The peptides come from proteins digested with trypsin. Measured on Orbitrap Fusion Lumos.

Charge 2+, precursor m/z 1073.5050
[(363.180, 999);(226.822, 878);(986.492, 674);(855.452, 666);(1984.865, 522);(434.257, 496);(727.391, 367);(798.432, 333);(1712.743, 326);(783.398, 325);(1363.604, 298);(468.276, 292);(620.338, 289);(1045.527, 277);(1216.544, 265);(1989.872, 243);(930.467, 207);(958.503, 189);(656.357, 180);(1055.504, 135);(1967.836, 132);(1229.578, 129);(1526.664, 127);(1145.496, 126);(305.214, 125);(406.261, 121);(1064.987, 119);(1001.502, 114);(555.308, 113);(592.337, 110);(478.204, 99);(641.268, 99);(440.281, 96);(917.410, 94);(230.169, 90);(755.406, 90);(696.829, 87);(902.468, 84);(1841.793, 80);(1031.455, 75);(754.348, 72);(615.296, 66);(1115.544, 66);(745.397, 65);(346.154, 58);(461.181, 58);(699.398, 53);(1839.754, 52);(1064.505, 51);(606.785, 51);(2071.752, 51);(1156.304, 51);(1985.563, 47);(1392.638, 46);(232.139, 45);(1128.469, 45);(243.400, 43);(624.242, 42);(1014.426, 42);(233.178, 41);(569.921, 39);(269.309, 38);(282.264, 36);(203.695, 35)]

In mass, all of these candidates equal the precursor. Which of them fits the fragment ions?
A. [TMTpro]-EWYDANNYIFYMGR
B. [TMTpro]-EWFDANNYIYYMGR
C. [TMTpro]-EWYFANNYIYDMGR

Answer: C

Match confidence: 99%
Fragment annotation: 232.139 = y2 +GR, 363.180 = y3 +M, 478.204 = y4 +D, 641.268 = y5 +Y, 754.348 = y6 +I, 917.410 = y7 +Y, 1031.455 = y8 +N, 1145.496 = y9 +N, 1216.544 = y10 +A, 1363.604 = y11 +F, 1526.664 = y12 +Y, 1712.743 = y13 +W, 434.257 = b1 +[TMTpro]-E, 620.338 = b2 +W, 783.398 = b3 +Y, 930.467 = b4 +F, 1001.502 = b5 +A, 1115.544 = b6 +N, 1229.578 = b7 +N, 1392.638 = b8 +Y, 346.154 = y3-NH3, 461.181 = y4-NH3, 624.242 = y5-NH3, 1014.426 = y8-NH3, 1128.469 = y9-NH3, 406.261 = a1, 592.337 = a2, 755.406 = a3, 902.468 = a4, 1064.505 = parent-H2O²⁺, 1064.987 = parent-NH3²⁺, 305.214 = tag ion